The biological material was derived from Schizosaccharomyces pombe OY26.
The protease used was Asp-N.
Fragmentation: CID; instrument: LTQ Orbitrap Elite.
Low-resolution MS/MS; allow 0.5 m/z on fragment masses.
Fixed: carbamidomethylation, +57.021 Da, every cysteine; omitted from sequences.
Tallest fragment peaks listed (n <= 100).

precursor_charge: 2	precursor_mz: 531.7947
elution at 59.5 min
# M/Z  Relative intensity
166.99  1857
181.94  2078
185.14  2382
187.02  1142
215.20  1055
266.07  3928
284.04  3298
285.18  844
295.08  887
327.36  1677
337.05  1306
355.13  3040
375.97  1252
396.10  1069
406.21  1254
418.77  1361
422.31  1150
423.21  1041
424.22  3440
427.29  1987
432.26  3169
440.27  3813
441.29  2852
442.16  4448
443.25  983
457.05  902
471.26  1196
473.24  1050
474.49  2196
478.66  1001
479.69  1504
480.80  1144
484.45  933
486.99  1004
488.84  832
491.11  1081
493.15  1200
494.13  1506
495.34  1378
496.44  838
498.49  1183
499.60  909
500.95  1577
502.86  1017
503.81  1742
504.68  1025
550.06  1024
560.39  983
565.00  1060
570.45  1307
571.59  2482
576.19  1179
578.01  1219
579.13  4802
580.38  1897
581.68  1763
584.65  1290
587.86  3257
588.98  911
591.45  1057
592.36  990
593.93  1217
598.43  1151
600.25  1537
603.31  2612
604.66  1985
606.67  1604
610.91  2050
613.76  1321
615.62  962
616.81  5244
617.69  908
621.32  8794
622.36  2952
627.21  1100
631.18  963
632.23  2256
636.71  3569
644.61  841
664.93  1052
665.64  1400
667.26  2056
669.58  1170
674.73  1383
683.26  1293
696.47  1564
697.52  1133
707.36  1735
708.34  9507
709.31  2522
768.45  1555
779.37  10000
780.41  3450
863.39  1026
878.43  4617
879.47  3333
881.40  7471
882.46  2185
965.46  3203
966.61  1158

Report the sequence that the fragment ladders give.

The precursor, m/z 531.7947 with charge state 2+, has neutral mass 1061.575 Da.

y ions in order from the C-terminus, measured from water plus a proton (19.018):
y1 181.94: +162.92 = Y
y2 295.08: +113.14 = L/I
y3 396.10: +101.02 = T
y5 621.32: +225.22 = a mass that would fit K/Q + P
y6 708.34: +87.02 = S
y7 779.37: +71.03 = A
y8 878.43: +99.06 = V
y9 965.46: +87.03 = S
Gap between the last y ion and the whole peptide (MH+): 97.12 = P

Reading from the N-terminal end, the b series starts at a proton (1.007):
b2 185.14: +184.13 = a mass that would fit A + L/I, or P + S
b3 284.04: +98.90 = V
b4 355.13: +71.09 = A
b5 442.16: +87.03 = S
b7 667.26: +225.10 = a mass that would fit K/Q + P
b8 768.45: +101.19 = T
b9 881.40: +112.95 = L/I
Beyond the last b ion, up to the whole peptide (MH+, less water): 163.17 = Y

The steps fix PSVAS[gap 225.10]TLY, where a mass stands for residues that they leave open. Leu and Ile weigh the same, so both are written L.

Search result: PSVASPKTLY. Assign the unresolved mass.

PK weighs 225.148, for the gap of 225.10.
Peptide mass: 1061.576 Da (calculated).

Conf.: almost certain
Assigned peaks: 166.99 (b(2)-H2O), 181.94 (y(1)), 185.14 (b(2)), 266.07 (b(3)-H2O), 284.04 (b(3)), 295.08 (y(2)), 337.05 (b(4)-H2O), 355.13 (b(4)), 396.10 (y(3)), 442.16 (b(5)), 443.25 (b(5) isotope), 603.31 (y(5)-H2O), 621.32 (y(5)), 622.36 (y(5) isotope), 667.26 (b(7)), 708.34 (y(6)), 709.31 (y(6) isotope), 768.45 (b(8)), 779.37 (y(7)), 780.41 (y(7) isotope), 878.43 (y(8)), 879.47 (y(8) isotope), 881.40 (b(9)), 882.46 (b(9) isotope), 965.46 (y(9)), 966.61 (y(9) isotope)